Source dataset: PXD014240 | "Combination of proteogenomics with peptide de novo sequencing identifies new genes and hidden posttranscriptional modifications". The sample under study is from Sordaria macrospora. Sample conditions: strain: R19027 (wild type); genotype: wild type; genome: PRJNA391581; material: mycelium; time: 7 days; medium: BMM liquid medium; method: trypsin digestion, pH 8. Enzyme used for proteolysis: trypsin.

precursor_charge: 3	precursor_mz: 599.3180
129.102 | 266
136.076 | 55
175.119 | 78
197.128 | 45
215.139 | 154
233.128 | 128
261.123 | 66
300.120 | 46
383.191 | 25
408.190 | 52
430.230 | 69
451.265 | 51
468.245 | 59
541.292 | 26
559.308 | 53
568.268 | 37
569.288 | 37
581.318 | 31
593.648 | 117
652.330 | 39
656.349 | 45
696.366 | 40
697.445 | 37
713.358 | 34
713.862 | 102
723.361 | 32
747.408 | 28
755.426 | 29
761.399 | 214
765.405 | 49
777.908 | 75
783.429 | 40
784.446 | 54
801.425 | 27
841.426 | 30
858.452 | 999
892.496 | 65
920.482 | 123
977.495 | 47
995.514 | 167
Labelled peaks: 136.076 = Y immonium | 175.119 = y1 | 215.139 = a2 | 233.128 = PY-CO internal | 261.123 = PY internal | 408.190 = PYF internal | 451.265 = y3 | 468.245 = b4-H2O | 569.288 = b5-H2O | 593.648 = prec-NH3^3+ | 713.358 = y11^2+ | 761.399 = y5 | 783.429 = b7-H2O | 801.425 = b7 | 841.426 = y6-NH3 | 858.452 = y6 | 920.482 = b8-H2O | 995.514 = y7
Candidates:
#1 ELKN[+0.9840]TTLHPYFIYR 0.85
Modifications: deamidation on N4
Formula: C85H126N20O23
Error: +0.9 ppm
Intensity explained: 66%
Bonds covered: 6 of 13
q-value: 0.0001
Protein's organism: Sordaria macrospora
Neutral mass: 1794.932 Da
Order taken from the database: E1-K3, N4-L7, Y10-F11, I12-Y13